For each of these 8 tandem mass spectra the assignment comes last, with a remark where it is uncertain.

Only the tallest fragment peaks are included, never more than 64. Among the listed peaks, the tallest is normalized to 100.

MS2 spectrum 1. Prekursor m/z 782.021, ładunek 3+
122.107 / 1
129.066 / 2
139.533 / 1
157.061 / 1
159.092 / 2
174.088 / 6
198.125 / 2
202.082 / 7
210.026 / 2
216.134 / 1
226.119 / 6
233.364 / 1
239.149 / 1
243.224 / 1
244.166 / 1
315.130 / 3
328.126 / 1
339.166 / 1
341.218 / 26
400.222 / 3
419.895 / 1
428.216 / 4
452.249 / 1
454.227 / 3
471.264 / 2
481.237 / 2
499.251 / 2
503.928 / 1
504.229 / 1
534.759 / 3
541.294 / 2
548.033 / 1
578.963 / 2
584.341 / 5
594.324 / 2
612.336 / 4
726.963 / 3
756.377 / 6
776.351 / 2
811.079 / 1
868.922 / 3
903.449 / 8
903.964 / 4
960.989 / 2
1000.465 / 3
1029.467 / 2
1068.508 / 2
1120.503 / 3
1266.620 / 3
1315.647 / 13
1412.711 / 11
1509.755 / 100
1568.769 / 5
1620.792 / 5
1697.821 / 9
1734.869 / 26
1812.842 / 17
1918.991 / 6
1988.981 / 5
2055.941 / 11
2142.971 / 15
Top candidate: NSSGWDESSKPTPSQGWGDPPK
Chance of being right: 0.90
Ions assigned: Imm-W at 159.092, a2 at 174.088, b2 at 202.082, y2 at 244.166, b4-H2O at 328.126, y3 at 341.218, int. SSKP at 400.222, y10²⁺ at 534.759, y7 at 756.377, precursor-NH3³⁺ at 776.351, y10 at 1068.508, y12 at 1266.620, y15 at 1568.769, y16 at 1697.821, y17 at 1812.842, y19 at 2055.941, y20 at 2142.971

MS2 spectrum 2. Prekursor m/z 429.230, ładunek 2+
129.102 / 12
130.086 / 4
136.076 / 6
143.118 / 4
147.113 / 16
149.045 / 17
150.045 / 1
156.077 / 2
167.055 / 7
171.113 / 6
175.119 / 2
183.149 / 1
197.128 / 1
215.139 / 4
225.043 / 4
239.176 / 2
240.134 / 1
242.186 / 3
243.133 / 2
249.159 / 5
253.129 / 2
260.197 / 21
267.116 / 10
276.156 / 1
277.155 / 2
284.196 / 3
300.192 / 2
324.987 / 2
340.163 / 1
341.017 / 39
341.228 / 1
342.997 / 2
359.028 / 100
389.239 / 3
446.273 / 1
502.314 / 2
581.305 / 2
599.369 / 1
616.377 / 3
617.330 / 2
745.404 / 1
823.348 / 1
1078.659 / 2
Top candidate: LYLQSPH
Chance of being right: 0.30
Close rivals: none of these 0.70
Ions assigned: Imm-Y at 136.076, y1 at 156.077, a2 at 249.159, y2 at 253.129, b2 at 277.155, y3 at 340.163, y5 at 581.305

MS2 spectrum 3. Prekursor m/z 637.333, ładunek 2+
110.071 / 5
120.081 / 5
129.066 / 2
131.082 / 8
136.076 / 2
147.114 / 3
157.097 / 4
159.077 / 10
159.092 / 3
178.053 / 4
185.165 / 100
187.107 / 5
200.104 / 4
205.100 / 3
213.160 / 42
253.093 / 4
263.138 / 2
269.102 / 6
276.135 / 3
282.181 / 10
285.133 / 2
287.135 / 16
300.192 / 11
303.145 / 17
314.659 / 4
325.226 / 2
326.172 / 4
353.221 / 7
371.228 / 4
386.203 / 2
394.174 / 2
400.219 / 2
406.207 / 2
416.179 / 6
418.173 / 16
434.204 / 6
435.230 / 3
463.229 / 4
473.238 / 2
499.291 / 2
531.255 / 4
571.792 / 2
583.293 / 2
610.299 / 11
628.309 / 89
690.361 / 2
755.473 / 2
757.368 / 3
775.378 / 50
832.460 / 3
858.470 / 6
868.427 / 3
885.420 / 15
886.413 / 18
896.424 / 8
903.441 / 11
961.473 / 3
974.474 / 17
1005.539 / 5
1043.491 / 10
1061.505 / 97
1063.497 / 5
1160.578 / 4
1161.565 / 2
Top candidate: LVSAQFPIDHF
Chance of being right: 0.99
Ions assigned: Imm-H at 110.071, Imm-F at 120.081, int. SA-CO at 131.082, int. SA at 159.077, a2 at 185.165, int. VS at 187.107, int. AQ at 200.104, b2 at 213.160, int. DH at 253.093, int. QF at 276.135, b3-H2O at 282.181, y2-H2O at 285.133, int. SAQ at 287.135, b3 at 300.192, y2 at 303.145, y5²⁺ at 314.659, int. PID at 326.172, b4-H2O at 353.221, b4 at 371.228, int. VSAQ at 386.203, y3 at 418.173, int. SAQF at 434.204, int. PIDH at 463.229, int. FPID at 473.238, b5 at 499.291, y4 at 531.255, y5-H2O at 610.299, y5 at 628.309, y6-H2O at 757.368, y6 at 775.378, y7-H2O at 885.420, y7-NH3 at 886.413, y7 at 903.441, y8 at 974.474, y9-H2O at 1043.491, y9 at 1061.505, y10 at 1160.578

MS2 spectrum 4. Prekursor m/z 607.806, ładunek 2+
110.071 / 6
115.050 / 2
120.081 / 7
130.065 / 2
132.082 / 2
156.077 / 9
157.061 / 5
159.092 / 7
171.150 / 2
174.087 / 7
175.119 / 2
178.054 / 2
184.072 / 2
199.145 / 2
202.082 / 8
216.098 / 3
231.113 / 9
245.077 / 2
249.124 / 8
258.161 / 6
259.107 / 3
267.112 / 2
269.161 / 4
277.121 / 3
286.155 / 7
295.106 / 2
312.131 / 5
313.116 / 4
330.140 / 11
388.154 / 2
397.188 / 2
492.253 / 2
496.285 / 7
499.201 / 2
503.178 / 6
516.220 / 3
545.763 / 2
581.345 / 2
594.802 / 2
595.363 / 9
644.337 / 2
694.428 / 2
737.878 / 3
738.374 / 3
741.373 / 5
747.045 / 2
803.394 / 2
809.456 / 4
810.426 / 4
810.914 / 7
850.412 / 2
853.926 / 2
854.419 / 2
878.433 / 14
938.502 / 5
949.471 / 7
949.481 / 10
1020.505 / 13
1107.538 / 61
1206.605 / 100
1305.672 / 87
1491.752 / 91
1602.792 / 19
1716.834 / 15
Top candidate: EFEDVVNILH
Chance of being right: 0.90
Ions assigned: Imm-H at 110.071, Imm-F at 120.081, y1 at 156.077, a2 at 249.124, b2-H2O at 259.107, y2 at 269.161, b2 at 277.121, b3-H2O at 388.154, y4 at 496.285, b4-H2O at 503.178, y5 at 595.363, y6 at 694.428, y7 at 809.456, y8 at 938.502

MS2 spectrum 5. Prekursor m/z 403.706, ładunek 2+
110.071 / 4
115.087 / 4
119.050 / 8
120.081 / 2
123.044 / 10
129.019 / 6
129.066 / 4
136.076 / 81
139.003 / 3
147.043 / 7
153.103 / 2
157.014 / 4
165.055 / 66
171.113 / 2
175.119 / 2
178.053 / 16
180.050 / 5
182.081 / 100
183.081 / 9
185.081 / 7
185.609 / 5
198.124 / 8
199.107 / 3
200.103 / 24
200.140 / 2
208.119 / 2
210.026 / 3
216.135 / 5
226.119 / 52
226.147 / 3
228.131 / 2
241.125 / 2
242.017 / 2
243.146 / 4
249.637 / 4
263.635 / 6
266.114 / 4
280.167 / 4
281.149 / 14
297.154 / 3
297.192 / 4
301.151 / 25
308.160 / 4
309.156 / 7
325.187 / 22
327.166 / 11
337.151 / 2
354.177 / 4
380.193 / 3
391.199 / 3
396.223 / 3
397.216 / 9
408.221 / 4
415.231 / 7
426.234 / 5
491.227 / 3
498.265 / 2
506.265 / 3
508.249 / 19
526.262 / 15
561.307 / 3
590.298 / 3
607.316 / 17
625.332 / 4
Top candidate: AQTPQVY
Chance of being right: 0.80
Close rivals: none of these 0.20
Ions assigned: Imm-Y at 136.076, int. TP-CO at 171.113, y1 at 182.081, int. PQ-CO at 198.124, int. TP at 199.107, b2 at 200.103, int. PQ at 226.119, y2 at 281.149, b3 at 301.151, int. QTP-H2O at 309.156, int. PQV at 325.187, int. QTP at 327.166, b4-H2O at 380.193, y3-H2O at 391.199, int. TPQV at 426.234, a5 at 498.265, y4 at 506.265, b5-H2O at 508.249, b5 at 526.262, b6 at 625.332

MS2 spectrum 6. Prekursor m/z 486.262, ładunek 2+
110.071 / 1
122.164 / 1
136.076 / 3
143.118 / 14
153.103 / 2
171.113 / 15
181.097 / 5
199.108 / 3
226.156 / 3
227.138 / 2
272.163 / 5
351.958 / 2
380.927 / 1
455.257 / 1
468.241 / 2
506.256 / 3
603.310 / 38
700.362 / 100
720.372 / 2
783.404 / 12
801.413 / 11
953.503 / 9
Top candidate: GLTPPTTER
Chance of being right: 0.99
Ions assigned: a2 at 143.118, b2-H2O at 153.103, b2 at 171.113, int. TP-H2O at 181.097, int. TP at 199.108, b3 at 272.163, y4 at 506.256, y5 at 603.310, y6 at 700.362, y7-H2O at 783.404, y7 at 801.413

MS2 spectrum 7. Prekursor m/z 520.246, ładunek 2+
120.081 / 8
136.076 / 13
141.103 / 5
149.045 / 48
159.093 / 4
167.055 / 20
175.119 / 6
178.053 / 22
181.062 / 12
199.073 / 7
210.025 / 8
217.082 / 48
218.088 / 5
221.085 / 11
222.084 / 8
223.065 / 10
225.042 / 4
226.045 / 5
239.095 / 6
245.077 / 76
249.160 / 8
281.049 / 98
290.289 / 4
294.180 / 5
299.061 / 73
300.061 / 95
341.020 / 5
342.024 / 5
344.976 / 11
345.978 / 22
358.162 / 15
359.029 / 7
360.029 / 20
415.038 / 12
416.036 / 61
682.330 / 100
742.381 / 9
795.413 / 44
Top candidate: no reliable match

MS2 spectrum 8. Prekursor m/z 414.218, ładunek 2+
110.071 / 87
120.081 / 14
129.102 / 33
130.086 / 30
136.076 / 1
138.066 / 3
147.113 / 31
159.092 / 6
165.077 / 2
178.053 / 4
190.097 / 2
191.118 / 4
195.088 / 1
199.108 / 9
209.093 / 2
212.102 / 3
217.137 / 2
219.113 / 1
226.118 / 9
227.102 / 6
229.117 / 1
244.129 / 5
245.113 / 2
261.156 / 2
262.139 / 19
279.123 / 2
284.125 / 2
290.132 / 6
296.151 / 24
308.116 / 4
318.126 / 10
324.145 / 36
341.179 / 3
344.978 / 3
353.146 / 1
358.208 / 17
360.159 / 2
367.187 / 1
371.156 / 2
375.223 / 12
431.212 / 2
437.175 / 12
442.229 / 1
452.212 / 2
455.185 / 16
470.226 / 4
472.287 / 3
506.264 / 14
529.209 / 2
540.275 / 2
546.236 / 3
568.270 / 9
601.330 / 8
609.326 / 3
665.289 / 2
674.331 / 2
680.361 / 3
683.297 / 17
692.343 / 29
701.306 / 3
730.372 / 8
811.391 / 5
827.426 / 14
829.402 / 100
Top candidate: PEGSVPNK
Chance of being right: 0.99
Ions assigned: y1-H2O at 129.102, y1-NH3 at 130.086, y1 at 147.113, a2 at 199.108, b2-H2O at 209.093, b2 at 227.102, y2-NH3 at 244.129, y2 at 261.156, b3 at 284.125, y3-NH3 at 341.179, b4-H2O at 353.146, y3 at 358.208, b4 at 371.156, a5 at 442.229, b5-H2O at 452.212, b5 at 470.226, y6 at 601.330, y7 at 730.372, precursor at 827.426

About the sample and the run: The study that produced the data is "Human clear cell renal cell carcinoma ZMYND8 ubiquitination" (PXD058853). The sample originates from Homo sapiens. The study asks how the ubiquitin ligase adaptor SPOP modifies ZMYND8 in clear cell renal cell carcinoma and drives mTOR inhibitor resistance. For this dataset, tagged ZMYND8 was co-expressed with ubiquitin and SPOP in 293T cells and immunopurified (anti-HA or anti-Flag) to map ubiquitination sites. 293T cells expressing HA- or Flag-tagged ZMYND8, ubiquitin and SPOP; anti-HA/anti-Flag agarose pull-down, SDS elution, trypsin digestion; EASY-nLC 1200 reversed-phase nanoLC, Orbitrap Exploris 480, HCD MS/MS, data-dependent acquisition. Proteolytic enzyme: trypsin. Multiply charged fragments may be listed at their singly charged m/z, since the data were charge-deconvoluted.